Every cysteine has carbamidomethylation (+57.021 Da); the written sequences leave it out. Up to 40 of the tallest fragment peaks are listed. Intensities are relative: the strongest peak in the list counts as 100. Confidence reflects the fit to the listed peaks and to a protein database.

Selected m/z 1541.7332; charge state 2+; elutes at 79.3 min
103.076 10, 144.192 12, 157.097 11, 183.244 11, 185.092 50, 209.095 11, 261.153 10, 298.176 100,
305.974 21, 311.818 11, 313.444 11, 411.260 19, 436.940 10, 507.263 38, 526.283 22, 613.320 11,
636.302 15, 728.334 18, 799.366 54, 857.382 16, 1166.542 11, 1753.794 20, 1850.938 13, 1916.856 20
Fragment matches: {"b3+": 298.18, "y6+": 799.37, "b2+": 185.09, "y4+": 507.26, "b5+": 526.28, "y14+": 1753.79, "y15+": 1916.86, "b4+": 411.26, "b7+": 728.33, "b8+": 857.38, "y5+": 636.30, "b6+": 613.32, "a2+": 157.10}
Proposed peptide: (+26)-SALLDSDEPLVYFYDDVTTLYEGFQR
Confidence: 40%
Lower-ranked matches: none in contention
Observed mass: 3081.452 Da

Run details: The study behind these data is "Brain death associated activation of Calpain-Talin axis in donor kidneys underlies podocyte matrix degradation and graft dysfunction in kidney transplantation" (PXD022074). Sample origin: Homo sapiens. Experimental condition: run type: fraction series; material: kidney cortex biopsy, pooled; fraction: gel slice 10. Enzyme used for proteolysis: trypsin. The measurements were made on Q Exactive HF.